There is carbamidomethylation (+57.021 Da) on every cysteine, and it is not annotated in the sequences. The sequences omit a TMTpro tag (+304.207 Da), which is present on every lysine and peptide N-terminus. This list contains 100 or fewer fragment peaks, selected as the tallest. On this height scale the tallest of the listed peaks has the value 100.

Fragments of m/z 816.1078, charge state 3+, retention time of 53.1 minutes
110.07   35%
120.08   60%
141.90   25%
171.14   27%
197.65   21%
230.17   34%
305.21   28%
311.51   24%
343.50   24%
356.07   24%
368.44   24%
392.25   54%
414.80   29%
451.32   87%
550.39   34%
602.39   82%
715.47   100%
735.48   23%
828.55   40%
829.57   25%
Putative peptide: SPLIIFSDCNMENAVK
Estimated probability: 90%
Lower-ranked matches: none found
Modified residues: only the fixed ones | Molecular formula: C95[13C]14H178N22[15N]4O32S2 | Mass error: +5.0 ppm | Share of listed intensity explained: 64% | Source protein: 4-trimethylaminobutyraldehyde dehydrogenase (Aldh9a1, Q9JLJ2) | Location: 259-274
Interpreted peaks: 451.32 (y1), 550.39 (y2), 735.48 (y4), 392.25 (b1), 602.39 (b3), 715.47 (b4), 828.55 (b5), 120.08 (imm(F)), 305.21 (tag ion)

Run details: Biological source: Mus musculus. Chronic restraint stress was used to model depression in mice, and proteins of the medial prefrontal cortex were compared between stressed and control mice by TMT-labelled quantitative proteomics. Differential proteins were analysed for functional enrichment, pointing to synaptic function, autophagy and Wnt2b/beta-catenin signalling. Experimental condition: material: medial prefrontal cortex. Enzymatic digestion was performed using trypsin. Recorded on Orbitrap Fusion Lumos.